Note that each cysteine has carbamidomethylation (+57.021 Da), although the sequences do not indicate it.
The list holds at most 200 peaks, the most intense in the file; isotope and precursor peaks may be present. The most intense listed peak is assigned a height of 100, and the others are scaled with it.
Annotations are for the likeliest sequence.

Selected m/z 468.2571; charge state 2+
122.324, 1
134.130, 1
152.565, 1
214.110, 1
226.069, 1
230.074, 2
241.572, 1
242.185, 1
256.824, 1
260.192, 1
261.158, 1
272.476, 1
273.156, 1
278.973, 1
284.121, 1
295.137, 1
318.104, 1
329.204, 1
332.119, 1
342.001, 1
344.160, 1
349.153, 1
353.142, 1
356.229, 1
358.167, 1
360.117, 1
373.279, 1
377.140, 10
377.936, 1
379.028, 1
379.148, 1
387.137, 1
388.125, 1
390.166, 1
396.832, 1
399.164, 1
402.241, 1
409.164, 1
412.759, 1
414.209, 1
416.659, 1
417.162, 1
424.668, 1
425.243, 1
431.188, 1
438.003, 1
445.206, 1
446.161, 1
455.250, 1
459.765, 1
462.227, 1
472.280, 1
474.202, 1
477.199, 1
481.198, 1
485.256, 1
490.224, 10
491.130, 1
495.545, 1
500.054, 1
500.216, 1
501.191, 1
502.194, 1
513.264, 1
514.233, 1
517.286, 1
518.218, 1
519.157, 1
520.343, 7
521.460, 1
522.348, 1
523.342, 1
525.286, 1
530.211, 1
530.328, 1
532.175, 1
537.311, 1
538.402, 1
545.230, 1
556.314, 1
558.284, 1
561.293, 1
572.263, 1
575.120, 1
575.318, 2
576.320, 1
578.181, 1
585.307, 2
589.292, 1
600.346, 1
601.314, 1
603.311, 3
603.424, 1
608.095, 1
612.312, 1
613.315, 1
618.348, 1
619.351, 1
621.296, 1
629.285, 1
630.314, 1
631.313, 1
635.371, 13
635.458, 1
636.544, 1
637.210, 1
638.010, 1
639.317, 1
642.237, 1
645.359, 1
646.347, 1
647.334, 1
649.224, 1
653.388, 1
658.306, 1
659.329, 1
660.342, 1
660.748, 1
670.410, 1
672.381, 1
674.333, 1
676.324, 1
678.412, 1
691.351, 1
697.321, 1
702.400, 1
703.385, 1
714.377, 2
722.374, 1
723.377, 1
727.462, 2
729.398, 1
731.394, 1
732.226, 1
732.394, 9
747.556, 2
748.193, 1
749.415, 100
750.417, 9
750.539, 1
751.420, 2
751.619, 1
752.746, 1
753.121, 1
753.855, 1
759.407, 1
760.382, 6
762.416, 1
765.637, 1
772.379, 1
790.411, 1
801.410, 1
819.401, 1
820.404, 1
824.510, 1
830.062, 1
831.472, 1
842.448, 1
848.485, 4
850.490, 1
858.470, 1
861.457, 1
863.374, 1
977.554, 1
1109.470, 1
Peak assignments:
260.192 → y(2)+ +IK
373.279 → y(3)+ +L
520.343 → y(4)+ +F
635.371 → y(5)+ +D
749.415 → y(6)+ +N
848.485 → y(7)+ +V
676.324 → b(6)+
242.185 → y(2)-H2O+
618.348 → y(5)-NH3+
731.394 → y(6)-H2O+
732.394 → y(6)-NH3+
284.121 → b(3)-NH3+
545.230 → b(5)-H2O+
658.306 → b(6)-H2O+
772.379 → b(7)-NH3+
273.156 → a(3)+
230.074 → internal-ND
261.158 → internal-FL
377.140 → internal-NDF
490.224 → internal-NDFL
619.351 → y(5)-NH3+ 13C
750.417 → y(6)+ 13C
751.420 → y(6)+ 13C2
Shortlist: {"SVNDFLIK": "firm, 99%"}
Modified residues: none | Elemental formula: C43H70N10O13 | Calculated monoisotopic mass: 934.5124 Da | Matched intensity: 70% | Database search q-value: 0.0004 | Protein's organism: Periconia digitata | Termini: one end was not made by the enzyme | Order not shown by the fragments: I7-K8

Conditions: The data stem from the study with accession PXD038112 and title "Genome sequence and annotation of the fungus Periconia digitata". The sample derives from Periconia digitata. Recorded for this sample: strain: Y3 (CNCM I-4278); material: mycelium. Proteolysis was carried out with trypsin. The peptides were measured on timsTOF Pro.